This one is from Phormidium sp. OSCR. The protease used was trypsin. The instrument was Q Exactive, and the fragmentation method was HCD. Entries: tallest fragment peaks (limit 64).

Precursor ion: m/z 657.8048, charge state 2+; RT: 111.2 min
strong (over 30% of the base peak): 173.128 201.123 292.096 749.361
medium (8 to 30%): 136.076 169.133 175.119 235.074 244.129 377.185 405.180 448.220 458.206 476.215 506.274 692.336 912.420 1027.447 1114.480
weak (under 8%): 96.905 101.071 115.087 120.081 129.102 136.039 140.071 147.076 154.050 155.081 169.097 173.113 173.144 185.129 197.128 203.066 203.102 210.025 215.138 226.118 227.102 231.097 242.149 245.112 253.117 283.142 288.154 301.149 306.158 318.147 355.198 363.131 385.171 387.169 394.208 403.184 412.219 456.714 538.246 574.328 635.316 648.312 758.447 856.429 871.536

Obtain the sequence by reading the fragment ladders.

Precursor at m/z 657.8048 and 2+, hence neutral mass 1313.595 Da.

y fragments, read from the C-terminus, starting with one water and one proton (19.018):
y1 175.119: +156.101 = R
y2 306.158: +131.039 = M
y4 506.274: +200.116 = a gap that fits L/I + S, or T + V (order open)
y5 635.316: +129.042 = E
y6 692.336: +57.020 = G
y7 749.361: +57.025 = G
y8 912.420: +163.059 = Y
y9 1027.447: +115.027 = D
y10 1114.480: +87.033 = S
Difference between MH+ and the last y ion: 200.12 = a gap that fits L/I + S, or T + V (order open)

b ions in order from the N-terminus, measured from a proton (1.007):
b2 201.123: +200.116 = a gap that fits L/I + S, or T + V (order open)
b3 288.154: +87.031 = S
b4 403.184: +115.030 = D

These singly charged ions give only part of the sequence: [gap 200.116]SDYGGE[gap 200.116]MR.

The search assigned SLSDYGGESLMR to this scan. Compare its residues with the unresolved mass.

200.116 Da is SL, whose residues add up to 200.116.
200.116 Da is SL, whose residues add up to 200.116.
Its calculated mass is 1313.592 Da, and the precursor gives 1313.595.

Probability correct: 0.99
Fragment assignments: 136.076: Imm-Y, 173.128: a2+, 175.119: y1+, 201.123: b2+, 203.066: int SD, 288.154: b3+, 306.158: y2+, 385.171: b4-H2O+, 403.184: b4+, 456.714: y8++, 506.274: y4+, 635.316: y5+, 692.336: y6+, 749.361: y7+, 912.420: y8+, 1027.447: y9+, 1114.480: y10+